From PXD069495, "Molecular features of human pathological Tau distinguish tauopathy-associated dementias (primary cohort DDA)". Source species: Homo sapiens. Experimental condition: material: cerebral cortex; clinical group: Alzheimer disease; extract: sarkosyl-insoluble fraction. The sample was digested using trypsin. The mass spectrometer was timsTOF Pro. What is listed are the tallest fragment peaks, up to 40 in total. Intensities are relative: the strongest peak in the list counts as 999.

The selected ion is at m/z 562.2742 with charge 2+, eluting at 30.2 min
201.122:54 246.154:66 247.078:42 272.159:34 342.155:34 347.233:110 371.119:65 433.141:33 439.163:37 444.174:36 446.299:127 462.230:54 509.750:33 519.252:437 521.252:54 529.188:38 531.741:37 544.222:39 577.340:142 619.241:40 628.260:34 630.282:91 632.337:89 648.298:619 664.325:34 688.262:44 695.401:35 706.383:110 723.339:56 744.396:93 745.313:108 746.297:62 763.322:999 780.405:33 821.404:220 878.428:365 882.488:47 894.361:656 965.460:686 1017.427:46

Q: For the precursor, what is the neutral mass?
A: A neutral mass of 1122.534 Da follows from (m/z − 1.00728) × 2.

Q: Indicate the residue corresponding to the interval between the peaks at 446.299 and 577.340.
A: A difference of 131.041 is observed; it matches methionine (M), residue mass 131.040.

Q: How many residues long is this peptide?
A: The peptide has 11 residues.

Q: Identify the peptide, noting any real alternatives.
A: {"SASGDEMVSLK": 0.99}

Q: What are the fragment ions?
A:
ion	m/z
y3	347.23
y4	446.30
y5	577.34
y6	706.38
y7	821.40
y8	878.43
y9	965.46
y10-H2O^2	509.75
b6-H2O	529.19
internal GDEM	433.14

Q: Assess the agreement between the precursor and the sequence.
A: The calculated m/z is 562.2686, so the error is +9.9 ppm.

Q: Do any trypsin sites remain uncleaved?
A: The peptide contains none.

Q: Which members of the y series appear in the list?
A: y3, y4, y5, y6, y7, y8 and y9.

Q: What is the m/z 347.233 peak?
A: m/z 347.233 corresponds to y3, i.e. the last 3 residues (SLK), charge 1+.